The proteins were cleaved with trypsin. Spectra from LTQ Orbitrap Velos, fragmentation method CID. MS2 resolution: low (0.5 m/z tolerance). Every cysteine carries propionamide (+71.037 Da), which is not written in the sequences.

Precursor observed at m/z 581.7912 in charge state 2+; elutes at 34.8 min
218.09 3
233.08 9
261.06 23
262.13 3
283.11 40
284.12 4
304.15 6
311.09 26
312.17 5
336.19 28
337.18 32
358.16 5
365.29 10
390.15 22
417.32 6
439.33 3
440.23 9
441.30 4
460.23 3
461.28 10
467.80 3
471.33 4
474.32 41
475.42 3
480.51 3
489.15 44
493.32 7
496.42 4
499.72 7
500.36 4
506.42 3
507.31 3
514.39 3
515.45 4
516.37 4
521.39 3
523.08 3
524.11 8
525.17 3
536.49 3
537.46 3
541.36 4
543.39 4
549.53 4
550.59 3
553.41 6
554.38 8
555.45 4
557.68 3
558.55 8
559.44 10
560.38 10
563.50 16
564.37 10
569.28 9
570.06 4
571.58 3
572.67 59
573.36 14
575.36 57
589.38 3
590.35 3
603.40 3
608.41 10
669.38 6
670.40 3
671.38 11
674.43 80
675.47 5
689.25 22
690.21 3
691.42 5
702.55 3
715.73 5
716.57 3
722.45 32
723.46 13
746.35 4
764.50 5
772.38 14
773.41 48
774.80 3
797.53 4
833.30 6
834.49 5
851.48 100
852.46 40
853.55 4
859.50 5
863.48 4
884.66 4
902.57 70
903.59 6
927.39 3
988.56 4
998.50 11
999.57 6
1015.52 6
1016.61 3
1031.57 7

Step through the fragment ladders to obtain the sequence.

Neutral precursor mass: 1161.568 Da, from m/z 581.7912 at charge 2+.

With water plus a proton (19.018) as the starting point, the y ladder from the C-terminus reads:
y2 304.15: +285.13 = a gap (could be E + R, or V + W, in either order)
y3 417.32: +113.17 = L/I
y4 474.32: +57.00 = G
y5 575.36: +101.04 = T
y6 674.43: +99.07 = V
y7 773.41: +98.98 = V
y8 902.57: +129.16 = E
y9 1031.57: +129.00 = E
From the last y ion to the whole peptide (MH+): 131.01 = M

b series (read from the N-terminus; start 1.007, a proton):
b2 261.06: +260.05 = a gap (could be E + M, or F + L/I, or L/I + M(+15.99), or P + Y, in either order)
b3 390.15: +129.09 = E
b4 489.15: +99.00 = V
b6 689.25: +200.10 = a gap (could be A + E, or L/I + S, or T + V, in either order)
b7 746.35: +57.10 = G
b8 859.50: +113.15 = L/I
b9 988.56: +129.06 = E
Delta mass, final b ion to full peptide (MH+ minus water): 156.00 = R

Match = MEEVVTGIER, mass (calc.) = 1161.570 Da. The steps do not tell L from I, so the letters chosen there are not shown by the ladders.

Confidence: very strong, 99%
Marked peaks: a2 (233.08), b2 (261.06), y2 (304.15), b3 (390.15), y3 (417.32), a4 (461.28), y4 (474.32), y4 iso1 (475.42), b4 (489.15), parent-H2O²⁺ (572.67), y5 (575.36), b6-H2O (671.38), y6 (674.43), y6 iso1 (675.47), b6 (689.25), b6 iso1 (690.21), b7 (746.35), y7 (773.41), b8 (859.50), y8 (902.57), y8 iso1 (903.59), b9 (988.56), y9 (1031.57)